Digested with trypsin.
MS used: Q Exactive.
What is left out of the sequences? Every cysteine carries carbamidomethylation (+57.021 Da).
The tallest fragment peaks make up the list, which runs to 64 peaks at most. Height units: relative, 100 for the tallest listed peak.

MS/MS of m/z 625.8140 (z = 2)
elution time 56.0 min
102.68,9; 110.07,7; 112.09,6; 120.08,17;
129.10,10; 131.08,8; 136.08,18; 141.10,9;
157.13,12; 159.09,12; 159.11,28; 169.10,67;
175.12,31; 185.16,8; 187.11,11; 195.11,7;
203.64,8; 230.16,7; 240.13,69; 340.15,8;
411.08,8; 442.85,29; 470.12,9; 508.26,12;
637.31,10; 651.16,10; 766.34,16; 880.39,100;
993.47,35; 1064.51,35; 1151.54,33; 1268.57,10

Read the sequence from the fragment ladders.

Neutral precursor mass: 1249.613 Da, from m/z 625.8140 at charge 2+.

y series, read from the C-terminus, beginning at water plus a proton (19.018):
y1 175.12: +156.10 = R
y3 508.26: +333.14 = a gap (could be F + W, in either order)
y4 637.31: +129.05 = E
y5 766.34: +129.03 = E
y6 880.39: +114.05 = N
y7 993.47: +113.08 = L/I
y8 1064.51: +71.04 = A
y9 1151.54: +87.03 = S
Interval from the last y ion to the full peptide (MH+): 99.08 = V

Putting the steps together: VSALNEE[333.14 Da]R. This is not a full sequence. L = Leu or Ile.

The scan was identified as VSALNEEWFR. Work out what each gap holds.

WF accounts for the 333.14 gap (calc. 333.148).
Total: 1249.609 Da calculated, 1249.613 Da from the precursor.

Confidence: firm
Fragment matches:
120.08	imm(F)
159.09	imm(W)
159.11	a2
169.10	b2-H2O
175.12	y1
187.11	b2
240.13	b3-H2O
508.26	y3
637.31	y4
766.34	y5
880.39	y6
993.47	y7
1064.51	y8
1151.54	y9